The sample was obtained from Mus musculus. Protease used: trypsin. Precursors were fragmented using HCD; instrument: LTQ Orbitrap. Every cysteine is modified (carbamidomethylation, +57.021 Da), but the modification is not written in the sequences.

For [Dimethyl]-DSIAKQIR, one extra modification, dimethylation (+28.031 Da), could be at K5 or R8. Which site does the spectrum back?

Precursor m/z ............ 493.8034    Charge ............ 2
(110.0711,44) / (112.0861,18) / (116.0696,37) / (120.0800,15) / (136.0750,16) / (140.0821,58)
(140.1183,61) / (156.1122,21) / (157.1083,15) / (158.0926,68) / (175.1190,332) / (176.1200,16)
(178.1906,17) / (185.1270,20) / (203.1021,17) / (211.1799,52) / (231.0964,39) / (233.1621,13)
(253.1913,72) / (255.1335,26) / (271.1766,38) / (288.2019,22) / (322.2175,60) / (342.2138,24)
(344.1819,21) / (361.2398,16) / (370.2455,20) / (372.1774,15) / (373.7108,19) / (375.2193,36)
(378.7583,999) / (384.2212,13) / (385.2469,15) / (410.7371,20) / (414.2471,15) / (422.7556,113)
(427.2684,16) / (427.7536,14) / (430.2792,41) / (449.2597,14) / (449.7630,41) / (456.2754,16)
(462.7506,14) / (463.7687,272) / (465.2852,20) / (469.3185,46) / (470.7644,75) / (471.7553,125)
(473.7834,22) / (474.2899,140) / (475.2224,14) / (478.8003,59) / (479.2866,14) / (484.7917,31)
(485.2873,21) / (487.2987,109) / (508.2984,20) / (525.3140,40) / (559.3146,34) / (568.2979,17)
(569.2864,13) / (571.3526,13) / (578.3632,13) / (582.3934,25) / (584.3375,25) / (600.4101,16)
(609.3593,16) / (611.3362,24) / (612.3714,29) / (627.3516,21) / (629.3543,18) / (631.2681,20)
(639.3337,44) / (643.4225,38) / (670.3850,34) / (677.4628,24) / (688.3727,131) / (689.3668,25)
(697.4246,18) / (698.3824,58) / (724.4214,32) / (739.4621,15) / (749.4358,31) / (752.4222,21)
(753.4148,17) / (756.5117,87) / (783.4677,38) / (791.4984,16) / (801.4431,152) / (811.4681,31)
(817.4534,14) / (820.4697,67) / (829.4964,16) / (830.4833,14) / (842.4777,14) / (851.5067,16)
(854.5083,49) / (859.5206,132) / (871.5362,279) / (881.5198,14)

The modification is located at K5, i.e. [Dimethyl]-DSIAK[Dimethyl]QIR. Checked against y1 at 175.1190, y2 at 288.2019 and b5 at 571.3526: K5 fits, no fit for R8.

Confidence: fairly confident
Alternatives: [Dimethyl]-DSIK[Dimethyl]AQIR (doubtful)
Ion assignments, taking the likeliest candidate:
* 175.1190 = y1
* 288.2019 = y2
* 643.4225 = y5
* 322.2175 = y5^2+
* 756.5117 = y6
* 378.7583 = y6^2+
* 231.0964 = b2
* 344.1819 = b3
* 571.3526 = b5
* 157.1083 = y1-H2O
* 158.0926 = y1-NH3
* 271.1766 = y2-NH3
* 370.2455 = y6-NH3^2+
* 116.0696 = a1
* 203.1021 = a2
* 484.7917 = precursor-H2O^2+
* 485.2873 = precursor-NH3^2+
* 112.0861 = imm R-NH3
* 176.1200 = y1 isotope